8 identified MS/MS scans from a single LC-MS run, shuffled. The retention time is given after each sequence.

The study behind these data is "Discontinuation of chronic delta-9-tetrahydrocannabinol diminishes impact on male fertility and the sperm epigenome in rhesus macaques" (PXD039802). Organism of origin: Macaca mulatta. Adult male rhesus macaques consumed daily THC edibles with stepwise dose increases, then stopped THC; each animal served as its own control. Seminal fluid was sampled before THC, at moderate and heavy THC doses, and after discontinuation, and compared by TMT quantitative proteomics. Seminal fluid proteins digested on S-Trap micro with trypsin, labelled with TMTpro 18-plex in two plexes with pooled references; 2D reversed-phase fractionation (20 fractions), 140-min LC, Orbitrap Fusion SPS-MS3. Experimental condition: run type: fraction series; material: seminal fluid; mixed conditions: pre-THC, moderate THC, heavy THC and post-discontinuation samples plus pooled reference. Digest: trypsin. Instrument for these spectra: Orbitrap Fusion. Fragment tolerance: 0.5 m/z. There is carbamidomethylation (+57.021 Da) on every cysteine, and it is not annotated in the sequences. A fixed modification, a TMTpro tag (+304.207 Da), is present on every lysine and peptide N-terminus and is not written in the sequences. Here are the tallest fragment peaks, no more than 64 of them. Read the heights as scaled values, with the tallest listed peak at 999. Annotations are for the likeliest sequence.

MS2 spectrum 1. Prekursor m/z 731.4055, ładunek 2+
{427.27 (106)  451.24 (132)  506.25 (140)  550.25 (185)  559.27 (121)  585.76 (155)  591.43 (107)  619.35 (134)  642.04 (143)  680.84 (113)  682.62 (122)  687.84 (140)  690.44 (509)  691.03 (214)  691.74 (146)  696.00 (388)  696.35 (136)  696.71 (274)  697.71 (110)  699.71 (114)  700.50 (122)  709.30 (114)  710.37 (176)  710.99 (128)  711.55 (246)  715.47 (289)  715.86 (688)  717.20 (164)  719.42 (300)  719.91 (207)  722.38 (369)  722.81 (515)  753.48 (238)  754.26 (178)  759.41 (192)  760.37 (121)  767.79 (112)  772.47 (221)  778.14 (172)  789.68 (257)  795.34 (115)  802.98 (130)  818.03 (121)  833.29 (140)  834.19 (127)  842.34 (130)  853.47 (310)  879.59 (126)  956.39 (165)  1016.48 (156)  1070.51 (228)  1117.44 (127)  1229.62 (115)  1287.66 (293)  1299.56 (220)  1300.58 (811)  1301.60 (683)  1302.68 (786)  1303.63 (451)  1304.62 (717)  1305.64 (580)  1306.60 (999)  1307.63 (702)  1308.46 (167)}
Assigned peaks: 772.47 is y(6), 956.39 is y(8), 1070.51 is y(9), 506.25 is b(2), 619.35 is b(3), 690.44 is b(4), 853.47 is b(5), 1016.48 is b(6), 1117.44 is b(7), 1287.66 is b(9), 591.43 is a(3), 722.81 is precursor-H2O(2+)
Suggested sequence: SNLAYYTAVR (confident, 99%)
Elution time: 64.9 minutes

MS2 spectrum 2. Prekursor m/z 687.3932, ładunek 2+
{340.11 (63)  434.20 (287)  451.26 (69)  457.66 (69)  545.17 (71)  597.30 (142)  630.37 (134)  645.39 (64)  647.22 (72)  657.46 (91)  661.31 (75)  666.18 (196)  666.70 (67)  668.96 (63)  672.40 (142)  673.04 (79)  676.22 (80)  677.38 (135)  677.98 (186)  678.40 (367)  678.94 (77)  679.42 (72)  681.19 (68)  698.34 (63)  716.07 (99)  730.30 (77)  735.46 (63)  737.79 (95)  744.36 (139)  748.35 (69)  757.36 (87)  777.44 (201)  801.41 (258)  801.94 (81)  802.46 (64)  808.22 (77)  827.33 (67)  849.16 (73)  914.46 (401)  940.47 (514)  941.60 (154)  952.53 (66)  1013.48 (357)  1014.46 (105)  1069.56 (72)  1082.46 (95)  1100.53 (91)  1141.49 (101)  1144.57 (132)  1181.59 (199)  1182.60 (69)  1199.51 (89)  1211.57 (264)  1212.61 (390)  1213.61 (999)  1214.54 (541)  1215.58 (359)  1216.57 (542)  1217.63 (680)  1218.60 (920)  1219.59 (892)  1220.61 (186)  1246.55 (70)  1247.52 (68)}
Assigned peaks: 630.37 is y(6), 777.44 is y(7), 940.47 is y(8), 434.20 is b(1), 597.30 is b(2), 744.36 is b(3), 801.41 is b(4), 914.46 is b(5), 1013.48 is b(6), 1100.53 is b(7), 1199.51 is b(8), 1082.46 is b(7)-H2O, 1181.59 is b(8)-H2O, 678.40 is precursor-H2O(2+), 941.60 is y(8) 13C, 1014.46 is b(6) 13C, 1182.60 is b(8)-H2O 13C
Suggested sequence: EYFGIVSVR (confident, 99%)
Elution time: 81.5 minutes

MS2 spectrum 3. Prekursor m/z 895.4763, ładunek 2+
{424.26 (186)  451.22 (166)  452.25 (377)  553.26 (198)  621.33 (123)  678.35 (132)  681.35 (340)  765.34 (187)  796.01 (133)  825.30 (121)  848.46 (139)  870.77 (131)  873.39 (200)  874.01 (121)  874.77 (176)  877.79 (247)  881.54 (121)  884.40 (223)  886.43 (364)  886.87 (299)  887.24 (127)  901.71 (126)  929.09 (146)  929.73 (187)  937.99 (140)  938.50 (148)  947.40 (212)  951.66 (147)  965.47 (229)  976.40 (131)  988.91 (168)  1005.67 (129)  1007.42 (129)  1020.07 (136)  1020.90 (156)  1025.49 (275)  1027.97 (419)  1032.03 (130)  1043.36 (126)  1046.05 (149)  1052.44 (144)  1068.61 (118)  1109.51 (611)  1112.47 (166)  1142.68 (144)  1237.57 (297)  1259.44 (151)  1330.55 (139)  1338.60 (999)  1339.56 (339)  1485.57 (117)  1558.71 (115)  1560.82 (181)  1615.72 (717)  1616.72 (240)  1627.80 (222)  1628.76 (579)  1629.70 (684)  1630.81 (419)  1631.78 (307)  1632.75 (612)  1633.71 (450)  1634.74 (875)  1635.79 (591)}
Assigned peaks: 678.35 is y(6), 765.34 is y(7), 965.47 is y(9), 1052.44 is y(10), 1109.51 is y(11), 1237.57 is y(12), 1338.60 is y(13), 452.25 is b(1), 553.26 is b(2), 681.35 is b(3), 825.30 is b(5), 1025.49 is b(7), 1112.47 is b(8), 1330.55 is b(10), 1615.72 is b(13), 947.40 is y(9)-H2O, 1007.42 is b(7)-H2O, 424.26 is a(1), 884.40 is a(6), 886.43 is precursor-H2O(2+), 1339.56 is y(13) 13C, 1616.72 is b(13) 13C
Suggested sequence: FTQGSSLSFAAVDR (confident, 99%)
Elution time: 80.7 minutes

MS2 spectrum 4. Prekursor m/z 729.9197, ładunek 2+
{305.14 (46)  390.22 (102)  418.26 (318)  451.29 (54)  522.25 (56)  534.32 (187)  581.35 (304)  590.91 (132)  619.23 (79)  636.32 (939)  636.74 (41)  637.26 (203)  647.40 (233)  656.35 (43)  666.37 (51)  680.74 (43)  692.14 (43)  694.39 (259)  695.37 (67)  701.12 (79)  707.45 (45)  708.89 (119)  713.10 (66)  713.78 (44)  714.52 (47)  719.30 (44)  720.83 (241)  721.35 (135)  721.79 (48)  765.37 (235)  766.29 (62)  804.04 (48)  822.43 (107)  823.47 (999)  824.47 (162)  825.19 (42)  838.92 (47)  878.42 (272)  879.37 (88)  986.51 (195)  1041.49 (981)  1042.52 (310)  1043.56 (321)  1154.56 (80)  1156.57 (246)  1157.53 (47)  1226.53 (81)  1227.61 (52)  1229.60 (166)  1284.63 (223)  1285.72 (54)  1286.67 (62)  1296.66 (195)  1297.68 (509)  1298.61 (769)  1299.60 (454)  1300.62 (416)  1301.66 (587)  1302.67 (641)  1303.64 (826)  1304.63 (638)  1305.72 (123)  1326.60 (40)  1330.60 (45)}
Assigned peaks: 636.32 is y(5), 765.37 is y(6), 878.42 is y(7), 1041.49 is y(8), 418.26 is b(1), 581.35 is b(2), 694.39 is b(3), 823.47 is b(4), 986.51 is b(5), 1043.56 is b(6), 1156.57 is b(7), 1284.63 is b(8), 619.23 is y(5)-NH3, 390.22 is a(1), 666.37 is a(3), 720.83 is precursor-H2O(2+), 695.37 is b(3) 13C, 766.29 is y(6) 13C, 824.47 is b(4) 13C, 879.37 is y(7) 13C, 1042.52 is y(8) 13C, 1157.53 is b(7) 13C, 1285.72 is b(8) 13C
Suggested sequence: LYIEYGIQR (confident, 99%)
Elution time: 78.8 minutes

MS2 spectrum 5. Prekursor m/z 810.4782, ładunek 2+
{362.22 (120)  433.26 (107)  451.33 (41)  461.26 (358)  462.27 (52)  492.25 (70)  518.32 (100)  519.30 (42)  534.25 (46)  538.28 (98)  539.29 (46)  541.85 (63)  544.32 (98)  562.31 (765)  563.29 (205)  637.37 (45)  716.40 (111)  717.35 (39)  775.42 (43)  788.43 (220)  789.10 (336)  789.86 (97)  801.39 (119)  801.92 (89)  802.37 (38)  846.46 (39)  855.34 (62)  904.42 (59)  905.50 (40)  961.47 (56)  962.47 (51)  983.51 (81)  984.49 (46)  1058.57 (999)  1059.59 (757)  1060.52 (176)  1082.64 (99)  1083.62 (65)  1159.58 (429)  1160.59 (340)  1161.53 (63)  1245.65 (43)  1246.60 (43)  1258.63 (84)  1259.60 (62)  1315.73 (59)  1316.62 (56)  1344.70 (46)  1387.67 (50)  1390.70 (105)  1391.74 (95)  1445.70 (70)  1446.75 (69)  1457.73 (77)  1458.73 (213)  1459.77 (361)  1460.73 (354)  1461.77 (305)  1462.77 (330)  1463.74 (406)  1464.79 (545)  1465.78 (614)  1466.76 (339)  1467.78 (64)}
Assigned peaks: 538.28 is y(4), 637.37 is y(5), 904.42 is y(8), 961.47 is y(9), 1058.57 is y(10), 1159.58 is y(11), 1258.63 is y(12), 362.22 is b(1), 461.26 is b(2), 562.31 is b(3), 716.40 is b(5), 983.51 is b(8), 1082.64 is b(9), 1245.65 is b(10), 1344.70 is b(11), 1445.70 is b(12), 544.32 is b(3)-H2O, 433.26 is a(2), 534.25 is a(3), 801.39 is precursor-H2O(2+), 462.27 is b(2) 13C, 539.29 is y(4) 13C, 563.29 is b(3) 13C, 717.35 is b(5) 13C, 905.50 is y(8) 13C, 984.49 is b(8) 13C, 1059.59 is y(10) 13C, 1083.62 is b(9) 13C, 1160.59 is y(11) 13C, 1259.60 is y(12) 13C, 1446.75 is b(12) 13C
Suggested sequence: GVTPGPGLVYVTR (confident, 99%)
Elution time: 73.5 minutes

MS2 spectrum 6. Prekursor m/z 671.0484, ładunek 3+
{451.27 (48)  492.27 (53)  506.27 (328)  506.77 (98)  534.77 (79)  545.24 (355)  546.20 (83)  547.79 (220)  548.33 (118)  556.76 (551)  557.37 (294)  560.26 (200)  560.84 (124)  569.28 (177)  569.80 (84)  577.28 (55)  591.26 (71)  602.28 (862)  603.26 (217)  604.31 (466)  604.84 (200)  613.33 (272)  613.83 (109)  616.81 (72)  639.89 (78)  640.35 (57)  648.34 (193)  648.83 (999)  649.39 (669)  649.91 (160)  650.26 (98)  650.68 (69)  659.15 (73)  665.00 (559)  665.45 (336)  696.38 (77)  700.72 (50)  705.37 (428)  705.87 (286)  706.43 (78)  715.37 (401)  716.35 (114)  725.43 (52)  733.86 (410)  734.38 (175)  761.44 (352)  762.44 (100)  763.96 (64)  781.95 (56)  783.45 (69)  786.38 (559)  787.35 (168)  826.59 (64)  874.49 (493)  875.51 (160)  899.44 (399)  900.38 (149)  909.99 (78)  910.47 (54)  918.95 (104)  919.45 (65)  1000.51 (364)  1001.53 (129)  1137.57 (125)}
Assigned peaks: 545.24 is y(5), 602.28 is y(6), 715.37 is y(7), 786.38 is y(8), 899.44 is y(9), 1000.51 is y(10), 1137.57 is y(11), 569.28 is y(11)(2+), 577.28 is b(3), 648.34 is b(4), 761.44 is b(5), 874.49 is b(6), 506.27 is b(7)(2+), 556.76 is b(8)(2+), 613.33 is b(9)(2+), 648.83 is b(10)(2+), 705.37 is b(11)(2+), 733.86 is b(12)(2+), 918.95 is b(16)(2+), 616.81 is y(12)-H2O(2+), 547.79 is b(8)-H2O(2+), 604.31 is b(9)-H2O(2+), 639.89 is b(10)-H2O(2+), 696.38 is b(11)-H2O(2+), 909.99 is b(16)-H2O(2+), 560.26 is b(3)-NH3 or y(11)-H2O(2+), 665.00 is precursor-H2O(3+), 546.20 is y(5) 13C, 603.26 is y(6) 13C, 716.35 is y(7) 13C, 762.44 is b(5) 13C, 787.35 is y(8) 13C, 875.51 is b(6) 13C, 900.38 is y(9) 13C, 1001.53 is y(10) 13C
Suggested sequence: QSGAIIHTIALGPSADR (confident, 99%)
Elution time: 67.8 minutes

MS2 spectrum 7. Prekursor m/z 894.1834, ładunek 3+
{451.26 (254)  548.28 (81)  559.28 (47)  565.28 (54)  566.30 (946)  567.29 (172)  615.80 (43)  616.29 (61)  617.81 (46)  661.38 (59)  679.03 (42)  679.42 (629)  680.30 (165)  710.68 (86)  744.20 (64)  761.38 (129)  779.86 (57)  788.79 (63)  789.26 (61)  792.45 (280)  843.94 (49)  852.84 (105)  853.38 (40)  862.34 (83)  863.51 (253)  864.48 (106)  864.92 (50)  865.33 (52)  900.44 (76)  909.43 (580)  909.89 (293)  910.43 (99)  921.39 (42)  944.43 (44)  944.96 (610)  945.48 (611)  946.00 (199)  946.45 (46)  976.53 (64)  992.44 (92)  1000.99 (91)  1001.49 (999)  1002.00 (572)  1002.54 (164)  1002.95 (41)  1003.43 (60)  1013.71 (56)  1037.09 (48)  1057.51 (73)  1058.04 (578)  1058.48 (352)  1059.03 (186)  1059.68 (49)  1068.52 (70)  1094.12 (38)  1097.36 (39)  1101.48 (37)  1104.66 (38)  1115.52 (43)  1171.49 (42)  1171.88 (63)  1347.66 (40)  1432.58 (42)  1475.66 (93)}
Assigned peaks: 451.26 is y(1), 566.30 is y(2), 679.42 is y(3), 792.45 is y(4), 863.51 is y(5), 1104.66 is y(7), 761.38 is b(4), 1347.66 is b(9), 1475.66 is b(10), 909.43 is b(13)(2+), 945.48 is b(14)(2+), 1001.49 is b(15)(2+), 1058.04 is b(16)(2+), 1115.52 is b(17)(2+), 548.28 is y(2)-H2O, 661.38 is y(3)-H2O, 900.44 is b(13)-H2O(2+), 992.44 is b(15)-H2O(2+), 852.84 is y(12)(2+) or b(12)(2+), 567.29 is y(2) 13C, 680.30 is y(3) 13C, 864.48 is y(5) 13C
Suggested sequence: IETISQEELQTQLAILDK (confident, 99%)
Elution time: 113.2 minutes

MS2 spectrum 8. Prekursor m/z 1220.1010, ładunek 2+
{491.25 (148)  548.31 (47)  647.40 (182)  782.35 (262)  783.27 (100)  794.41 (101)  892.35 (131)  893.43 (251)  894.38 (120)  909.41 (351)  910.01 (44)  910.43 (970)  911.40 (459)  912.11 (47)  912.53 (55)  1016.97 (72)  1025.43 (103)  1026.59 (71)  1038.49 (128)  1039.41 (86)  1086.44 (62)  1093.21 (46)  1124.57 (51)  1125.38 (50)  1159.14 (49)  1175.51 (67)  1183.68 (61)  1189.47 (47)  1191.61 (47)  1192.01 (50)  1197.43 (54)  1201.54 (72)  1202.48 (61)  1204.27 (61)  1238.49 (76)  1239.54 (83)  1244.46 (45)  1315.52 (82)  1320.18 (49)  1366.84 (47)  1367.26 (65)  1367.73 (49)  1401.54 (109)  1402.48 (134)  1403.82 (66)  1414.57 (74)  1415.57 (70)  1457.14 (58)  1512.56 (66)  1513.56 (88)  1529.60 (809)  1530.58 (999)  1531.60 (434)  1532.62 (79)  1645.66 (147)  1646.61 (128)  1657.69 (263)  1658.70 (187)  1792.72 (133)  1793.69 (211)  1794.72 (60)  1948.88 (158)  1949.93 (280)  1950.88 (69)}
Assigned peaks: 782.35 is y(6), 910.43 is y(7), 1025.43 is y(8), 1124.57 is y(9), 1238.49 is y(10), 1401.54 is y(11), 1530.58 is y(12), 1645.66 is y(13), 1792.72 is y(14), 1948.88 is y(16), 491.25 is b(1), 548.31 is b(2), 647.40 is b(3), 794.41 is b(4), 909.41 is b(5), 1038.49 is b(6), 1201.54 is b(7), 1315.52 is b(8), 1414.57 is b(9), 1529.60 is b(10), 1657.69 is b(11), 893.43 is y(7)-NH3, 1513.56 is y(12)-NH3, 892.35 is y(7)-H2O or b(5)-NH3, 783.27 is y(6) 13C, 894.38 is y(7)-NH3 13C, 911.40 is y(7) 13C, 1026.59 is y(8) 13C, 1039.41 is b(6) 13C, 1202.48 is b(7) 13C, 1415.57 is b(9) 13C, 1531.60 is y(12) 13C, 1646.61 is y(13) 13C, 1658.70 is b(11) 13C
Suggested sequence: WGVFDEYNVDQPFYISR (confident, 99%)
Elution time: 112.3 minutes